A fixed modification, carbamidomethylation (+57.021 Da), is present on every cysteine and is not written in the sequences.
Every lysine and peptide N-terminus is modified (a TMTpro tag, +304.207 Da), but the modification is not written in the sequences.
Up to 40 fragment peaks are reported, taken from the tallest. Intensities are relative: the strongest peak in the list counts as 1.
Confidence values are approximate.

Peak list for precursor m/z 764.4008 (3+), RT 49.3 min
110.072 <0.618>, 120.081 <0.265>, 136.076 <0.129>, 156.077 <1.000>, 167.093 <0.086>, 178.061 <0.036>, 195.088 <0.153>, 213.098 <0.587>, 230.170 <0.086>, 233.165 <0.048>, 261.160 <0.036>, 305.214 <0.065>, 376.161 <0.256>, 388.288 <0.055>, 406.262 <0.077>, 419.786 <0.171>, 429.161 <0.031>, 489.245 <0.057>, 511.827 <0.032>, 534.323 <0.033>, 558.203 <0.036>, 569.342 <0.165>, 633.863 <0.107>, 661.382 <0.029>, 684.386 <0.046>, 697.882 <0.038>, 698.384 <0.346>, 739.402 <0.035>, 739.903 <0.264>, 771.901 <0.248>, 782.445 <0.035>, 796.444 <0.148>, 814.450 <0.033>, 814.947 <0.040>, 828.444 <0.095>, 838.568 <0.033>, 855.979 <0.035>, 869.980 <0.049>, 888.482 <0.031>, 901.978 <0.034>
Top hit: TKPSDEEM(+15.99)LFIYGH (firm)
PTMs: oxidation on M8; Chemical formula: C91[13C]14H161N19[15N]4O31S; Monoisotopic mass: 2290.1801 Da; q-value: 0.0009; Source protein: Acyl-CoA-binding protein (DBI, P07108); Species: Homo sapiens; Peptide ends: one end was not made by the enzyme
Marked peaks:
110.072 <0.618> [imm H], 120.081 <0.265> [imm F], 136.076 <0.129> [imm Y], 156.077 <1.000> [y1+], 167.093 <0.086> [n/a], 178.061 <0.036> [n/a], 195.088 <0.153> [y2-H2O+], 213.098 <0.587> [y2+], 230.170 <0.086> [n/a], 233.165 <0.048> [internal LF-CO], 261.160 <0.036> [internal LF], 305.214 <0.065> [tag ion], 376.161 <0.256> [y3+], 388.288 <0.055> [n/a], 406.262 <0.077> [b1+], 419.786 <0.171> [b2++], 429.161 <0.031> [internal PSDE], 489.245 <0.057> [y4+], 511.827 <0.032> [b4++], 534.323 <0.033> [n/a], 558.203 <0.036> [internal PSDEE], 569.342 <0.165> [b5++], 633.863 <0.107> [b6++], 661.382 <0.029> [n/a], 684.386 <0.046> [n/a], 697.882 <0.038> [n/a], 698.384 <0.346> [b7++], 739.402 <0.035> [n/a], 739.903 <0.264> [n/a], 771.901 <0.248> [b8++], 782.445 <0.035> [n/a], 796.444 <0.148> [n/a], 814.450 <0.033> [n/a], 814.947 <0.040> [n/a], 828.444 <0.095> [b9++], 838.568 <0.033> [b2+], 855.979 <0.035> [n/a], 869.980 <0.049> [n/a], 888.482 <0.031> [n/a], 901.978 <0.034> [b10++]

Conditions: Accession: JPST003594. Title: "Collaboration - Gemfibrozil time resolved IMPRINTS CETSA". Material from Homo sapiens was analysed. Recorded for this sample: strain: PC3; fraction: 8. Protein digestion was performed with trypsin. The instrument in this experiment was Q Exactive; ions were fragmented by HCD.